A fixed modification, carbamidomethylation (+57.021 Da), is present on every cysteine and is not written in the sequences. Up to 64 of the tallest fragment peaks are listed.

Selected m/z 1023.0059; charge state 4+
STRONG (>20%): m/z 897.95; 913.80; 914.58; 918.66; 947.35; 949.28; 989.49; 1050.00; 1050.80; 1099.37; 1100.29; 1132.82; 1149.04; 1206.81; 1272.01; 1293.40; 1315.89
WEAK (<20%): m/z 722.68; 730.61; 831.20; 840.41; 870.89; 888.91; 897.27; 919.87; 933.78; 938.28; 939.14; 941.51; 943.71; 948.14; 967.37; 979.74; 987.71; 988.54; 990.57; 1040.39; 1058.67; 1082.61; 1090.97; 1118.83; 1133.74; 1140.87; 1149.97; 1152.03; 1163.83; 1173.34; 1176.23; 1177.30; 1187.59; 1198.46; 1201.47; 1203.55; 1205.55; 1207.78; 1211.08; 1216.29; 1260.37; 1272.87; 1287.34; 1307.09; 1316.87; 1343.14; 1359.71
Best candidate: TIVMGVNHTEYQASM[Oxidation]DVVSNASCTTNCLAPLVHVLLK (60%); alternatively TIVM[Oxidation]GVNHTEYQASMDVVSNASCTTNCLAPLVHVLLK (30%)
The site of the modification is ambiguous.
From protein: Glyceraldehyde-3-phosphate dehydrogenase (gapC, Q43311)
Precursor neutral mass: 4087.994 Da
Identified fragments, assuming the first: 913.80 y16^2+; 918.66 y8; 947.35 b17^2+; 949.28 y17^2+ or y26^3+; 989.49 y9; 990.57 y9 iso1; 1050.00 y19^2+; 1082.61 b10; 1099.37 y20^2+; 1132.82 b21^2+; 1176.23 b22^2+

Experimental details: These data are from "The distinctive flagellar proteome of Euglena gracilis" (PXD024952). This one is from Euglena gracilis. Sample details: strain: Z1; medium: Hutner's medium; material: flagellar fraction. The proteins underwent trypsin digestion. Fragmentation by CID; spectra measured on LTQ Orbitrap Velos. The fragment scans are low resolution (about ±0.5 m/z).